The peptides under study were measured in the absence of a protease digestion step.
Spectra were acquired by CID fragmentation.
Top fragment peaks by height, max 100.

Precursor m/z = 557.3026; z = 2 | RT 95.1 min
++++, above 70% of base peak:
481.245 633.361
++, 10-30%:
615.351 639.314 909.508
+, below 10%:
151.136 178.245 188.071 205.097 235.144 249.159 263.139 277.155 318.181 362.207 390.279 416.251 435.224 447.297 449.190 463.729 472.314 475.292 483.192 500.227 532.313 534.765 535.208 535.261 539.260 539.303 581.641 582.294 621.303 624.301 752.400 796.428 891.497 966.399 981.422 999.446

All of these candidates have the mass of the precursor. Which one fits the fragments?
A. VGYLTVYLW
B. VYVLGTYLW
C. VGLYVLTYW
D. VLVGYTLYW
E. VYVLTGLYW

It is B, VYVLGTYLW. Matched b and y ions per candidate: 6 for A, 13 for B, 4 for C, 6 for D and 9 for E.

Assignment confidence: very high
Ions assigned:
205.097 y1
235.144 a2
249.159 internal YL-CO
263.139 b2
277.155 internal YL
318.181 y2
362.207 b3
435.224 internal LGTY
447.297 a4
475.292 b4
481.245 y3
532.313 b5
582.294 y4
615.351 b6-H2O
621.303 y5-H2O
633.361 b6
639.314 y5
752.400 y6
796.428 b7
891.497 b8-H2O
909.508 b8